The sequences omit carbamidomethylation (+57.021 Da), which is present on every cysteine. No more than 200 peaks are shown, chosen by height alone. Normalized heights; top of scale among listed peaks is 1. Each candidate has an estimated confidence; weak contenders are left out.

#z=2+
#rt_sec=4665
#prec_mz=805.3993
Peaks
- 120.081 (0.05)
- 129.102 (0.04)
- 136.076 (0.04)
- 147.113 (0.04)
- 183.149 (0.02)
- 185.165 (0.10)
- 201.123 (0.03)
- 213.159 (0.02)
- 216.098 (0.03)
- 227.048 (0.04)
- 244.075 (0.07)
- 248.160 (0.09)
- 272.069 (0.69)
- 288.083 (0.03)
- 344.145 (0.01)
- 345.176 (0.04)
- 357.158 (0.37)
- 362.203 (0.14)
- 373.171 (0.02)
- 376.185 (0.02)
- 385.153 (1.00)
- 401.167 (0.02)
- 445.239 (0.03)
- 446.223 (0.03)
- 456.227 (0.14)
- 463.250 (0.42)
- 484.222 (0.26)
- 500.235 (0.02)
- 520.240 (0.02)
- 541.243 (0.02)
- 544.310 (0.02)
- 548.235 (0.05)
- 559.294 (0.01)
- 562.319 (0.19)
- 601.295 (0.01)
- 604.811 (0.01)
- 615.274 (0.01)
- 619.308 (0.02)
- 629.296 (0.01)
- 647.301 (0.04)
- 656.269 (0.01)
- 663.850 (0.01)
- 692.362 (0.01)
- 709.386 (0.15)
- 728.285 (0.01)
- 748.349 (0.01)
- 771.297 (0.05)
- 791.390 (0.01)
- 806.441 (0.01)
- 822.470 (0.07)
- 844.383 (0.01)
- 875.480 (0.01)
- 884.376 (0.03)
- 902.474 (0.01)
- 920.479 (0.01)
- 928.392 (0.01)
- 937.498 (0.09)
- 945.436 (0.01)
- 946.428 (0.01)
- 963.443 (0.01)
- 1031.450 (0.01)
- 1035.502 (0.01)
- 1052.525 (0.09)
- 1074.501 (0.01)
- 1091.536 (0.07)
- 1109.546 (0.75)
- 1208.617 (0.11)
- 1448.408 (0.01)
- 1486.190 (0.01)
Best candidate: CQLVGDDLFVTNTK 0.95
Mods: only the fixed ones | Formula: C69H112N18O24S | Monoisotopic mass: 1608.7818 Da | Mass error: +1.4 ppm | Intensity explained: 83% | Backbone bonds with an ion: 11 of 13 | Neutral mass: 1608.784 Da | Order not shown by the fragments: C1-L3
Assigned peaks: [(120.081, "Imm-F"), (129.102, "y1-H2O"), (147.113, "y1"), (185.165, "int LV-CO"), (201.123, "int VT"), (213.159, "int LV"), (216.098, "int TN"), (248.160, "y2"), (272.069, "b2-NH3"), (288.083, "int GDD"), (344.145, "int DDL"), (345.176, "y3-NH3"), (362.203, "y3"), (376.185, "int DLF"), (385.153, "b3-NH3"), (401.167, "int GDDL"), (445.239, "y4-H2O"), (446.223, "y4-NH3"), (463.250, "y4"), (484.222, "b4-NH3"), (541.243, "b5-NH3"), (544.310, "y5-H2O"), (562.319, "y5"), (604.811, "y11(2+)"), (656.269, "b6-NH3"), (692.362, "y6-NH3"), (709.386, "y6"), (771.297, "b7-NH3"), (822.470, "y7"), (884.376, "b8-NH3"), (920.479, "y8-NH3"), (937.498, "y8"), (1031.450, "b9-NH3"), (1035.502, "y9-NH3"), (1052.525, "y9"), (1091.536, "y10-H2O"), (1109.546, "y10"), (1208.617, "y11")]

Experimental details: Proteolysis was carried out with trypsin. The mass spectrometer was Q Exactive HF.